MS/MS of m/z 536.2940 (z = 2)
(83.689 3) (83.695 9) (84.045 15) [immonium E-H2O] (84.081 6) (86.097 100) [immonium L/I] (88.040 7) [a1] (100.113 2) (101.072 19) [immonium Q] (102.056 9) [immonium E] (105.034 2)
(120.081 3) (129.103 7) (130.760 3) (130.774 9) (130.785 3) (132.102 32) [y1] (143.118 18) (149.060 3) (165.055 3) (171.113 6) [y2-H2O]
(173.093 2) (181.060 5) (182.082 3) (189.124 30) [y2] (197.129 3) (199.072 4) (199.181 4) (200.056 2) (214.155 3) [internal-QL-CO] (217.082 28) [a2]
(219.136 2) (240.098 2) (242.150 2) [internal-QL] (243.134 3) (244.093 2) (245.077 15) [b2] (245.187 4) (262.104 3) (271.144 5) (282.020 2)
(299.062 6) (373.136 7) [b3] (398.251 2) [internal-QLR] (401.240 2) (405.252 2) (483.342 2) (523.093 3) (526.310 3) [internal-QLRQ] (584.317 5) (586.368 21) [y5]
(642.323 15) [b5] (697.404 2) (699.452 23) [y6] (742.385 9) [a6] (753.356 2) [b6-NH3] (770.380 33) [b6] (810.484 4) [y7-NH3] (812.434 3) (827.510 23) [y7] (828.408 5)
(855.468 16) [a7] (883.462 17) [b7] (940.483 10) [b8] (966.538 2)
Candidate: DEQLRQIGL
Est. probability: 0.99
Modified residues: none; Formula: C45H78N14O16; Calculated mass: 1070.5720 Da; Precursor mass error: +1.3 ppm; Matched intensity: 75%; Backbone bonds with an ion: 7 of 8; Source protein: RNA-binding protein FXR2 (FXR2, P51116); Residues: 382-390; Species: Homo sapiens; Observed mass: 1070.573 Da

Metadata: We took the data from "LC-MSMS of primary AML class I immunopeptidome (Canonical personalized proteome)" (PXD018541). The sample was taken from Homo sapiens. Recorded for this sample: material: leukemic blasts; clinical group: acute myeloid leukemia; extract: MHC class I peptides. Keep in mind that nobody digested this sample with a protease before measuring it. The measurements were made on Q Exactive HF.